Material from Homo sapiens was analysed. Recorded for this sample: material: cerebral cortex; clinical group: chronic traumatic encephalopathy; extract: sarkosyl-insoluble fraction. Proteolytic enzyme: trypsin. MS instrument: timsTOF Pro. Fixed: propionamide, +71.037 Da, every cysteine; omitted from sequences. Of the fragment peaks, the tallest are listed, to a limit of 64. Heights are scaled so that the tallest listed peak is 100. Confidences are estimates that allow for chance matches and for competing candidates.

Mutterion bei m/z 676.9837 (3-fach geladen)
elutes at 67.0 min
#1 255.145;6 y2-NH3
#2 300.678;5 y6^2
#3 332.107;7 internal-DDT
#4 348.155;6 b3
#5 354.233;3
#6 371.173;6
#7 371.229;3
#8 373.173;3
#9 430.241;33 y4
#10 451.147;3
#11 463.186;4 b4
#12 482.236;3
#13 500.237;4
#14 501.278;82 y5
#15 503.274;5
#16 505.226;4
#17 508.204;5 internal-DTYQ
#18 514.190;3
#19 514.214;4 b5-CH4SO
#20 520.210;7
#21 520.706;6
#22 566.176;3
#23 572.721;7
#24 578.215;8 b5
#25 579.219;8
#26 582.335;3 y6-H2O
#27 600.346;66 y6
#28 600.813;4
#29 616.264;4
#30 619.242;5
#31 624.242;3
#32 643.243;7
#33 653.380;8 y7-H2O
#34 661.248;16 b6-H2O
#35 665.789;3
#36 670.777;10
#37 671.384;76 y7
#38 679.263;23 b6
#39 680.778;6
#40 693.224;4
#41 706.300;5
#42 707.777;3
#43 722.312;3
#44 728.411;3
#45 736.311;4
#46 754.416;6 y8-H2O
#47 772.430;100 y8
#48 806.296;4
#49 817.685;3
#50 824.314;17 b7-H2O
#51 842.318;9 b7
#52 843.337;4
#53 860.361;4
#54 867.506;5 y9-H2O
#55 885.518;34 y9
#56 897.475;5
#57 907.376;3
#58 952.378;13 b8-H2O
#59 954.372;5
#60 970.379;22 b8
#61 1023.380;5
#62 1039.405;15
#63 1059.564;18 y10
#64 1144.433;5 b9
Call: SM[Oxidation]IDDTYQCLTAVAGTPR (confidence 99%)
Mods: oxidation on M2
Molecular formula: C84H137N23O31S2
Bond coverage: 12 of 17
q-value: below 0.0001
From protein: Neurochondrin (NCDN, Q9UBB6)
Protein positions: 150-167
Measured neutral mass: 2027.929 Da